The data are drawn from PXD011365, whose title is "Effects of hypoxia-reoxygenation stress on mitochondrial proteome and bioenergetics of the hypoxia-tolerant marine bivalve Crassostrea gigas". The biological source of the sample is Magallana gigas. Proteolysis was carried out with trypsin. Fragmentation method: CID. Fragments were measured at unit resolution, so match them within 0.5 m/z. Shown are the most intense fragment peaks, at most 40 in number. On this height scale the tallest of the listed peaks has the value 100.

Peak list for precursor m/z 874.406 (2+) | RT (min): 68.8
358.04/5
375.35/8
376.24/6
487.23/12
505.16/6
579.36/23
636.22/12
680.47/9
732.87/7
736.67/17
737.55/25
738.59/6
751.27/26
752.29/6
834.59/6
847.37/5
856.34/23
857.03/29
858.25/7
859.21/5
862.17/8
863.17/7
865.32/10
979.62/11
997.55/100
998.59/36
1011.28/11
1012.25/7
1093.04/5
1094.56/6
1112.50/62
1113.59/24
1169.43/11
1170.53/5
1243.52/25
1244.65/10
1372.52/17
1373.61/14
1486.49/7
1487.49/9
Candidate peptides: {"EFVEMDPYGTGFISR": "confident"}
Mods: none; Monoisotopic mass: 1746.7923 Da; Explained intensity: 75%; Neutral mass: 1746.797 Da; Order not shown by the fragments: E1-F2, P7-Y8, G11-F12, S14-R15
What each peak is: 375.35 -> y3 | 487.23 -> b4-18 | 579.36 -> y5 | 636.22 -> b5 | 680.47 -> y6 | 736.67 -> y13^2+ | 737.55 -> y7 | 738.59 -> y7 iso1 | 751.27 -> b6 | 752.29 -> b6 iso1 | 865.32 -> p-18^2+ | 997.55 -> y9 | 998.59 -> y9 iso1 | 1011.28 -> b8 | 1012.25 -> b8 iso1 | 1094.56 -> y10-18 | 1112.50 -> y10 | 1113.59 -> y10 iso1 | 1169.43 -> b10 | 1170.53 -> b10 iso1 | 1243.52 -> y11 | 1244.65 -> y11 iso1 | 1372.52 -> y12 | 1486.49 -> b13